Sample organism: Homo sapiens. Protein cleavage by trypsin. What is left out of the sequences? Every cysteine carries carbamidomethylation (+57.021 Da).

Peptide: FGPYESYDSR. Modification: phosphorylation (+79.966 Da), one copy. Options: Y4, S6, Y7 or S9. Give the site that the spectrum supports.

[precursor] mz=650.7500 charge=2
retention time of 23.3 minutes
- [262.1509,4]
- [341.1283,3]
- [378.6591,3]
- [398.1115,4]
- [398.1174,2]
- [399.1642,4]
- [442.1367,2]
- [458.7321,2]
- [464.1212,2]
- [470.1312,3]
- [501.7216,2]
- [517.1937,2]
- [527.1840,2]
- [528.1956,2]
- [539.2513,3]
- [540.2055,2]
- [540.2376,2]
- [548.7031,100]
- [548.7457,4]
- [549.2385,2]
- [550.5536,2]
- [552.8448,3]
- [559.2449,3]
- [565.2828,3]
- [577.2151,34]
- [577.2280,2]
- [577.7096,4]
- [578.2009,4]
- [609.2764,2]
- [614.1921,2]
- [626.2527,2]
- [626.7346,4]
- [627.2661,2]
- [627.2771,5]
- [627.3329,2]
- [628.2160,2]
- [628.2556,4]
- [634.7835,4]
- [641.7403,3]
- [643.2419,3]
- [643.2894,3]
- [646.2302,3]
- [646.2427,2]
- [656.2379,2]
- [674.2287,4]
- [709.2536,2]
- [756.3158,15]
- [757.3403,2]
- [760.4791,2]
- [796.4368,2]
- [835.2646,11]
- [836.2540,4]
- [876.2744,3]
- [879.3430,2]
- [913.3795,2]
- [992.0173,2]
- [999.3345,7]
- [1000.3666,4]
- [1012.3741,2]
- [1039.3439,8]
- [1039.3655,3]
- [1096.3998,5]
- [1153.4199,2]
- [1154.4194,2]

The evidence from y5 at 627.2771, b5 at 674.2287 and y6 at 756.3158 fits Y4 and not S6. The ion evidence from y5 at 627.2771, b5 at 674.2287 and y6 at 756.3158 matches a modified Y4 and not a modification on Y7. ion(s): y5 at 627.2771, y6 at 756.3158 and b8 at 1039.3439 | fits: Y4 | does not fit: S9. The peptide is FGPY(ph)ESYDSR, with the modification on Y4.

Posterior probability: 99%
Interpreted peaks:
262.15: y2
540.24: y4
627.28: y5
756.32: y6
378.66: y6(2+)
999.33: y7
1096.40: y8
548.70: y8(2+)
1153.42: y9
577.22: y9(2+)
674.23: b5
1039.34: b8
646.23: a5
641.74: p-H2O(2+)
398.11: int GPY(ph)
470.13: int PY(ph)E
1154.42: y9 13C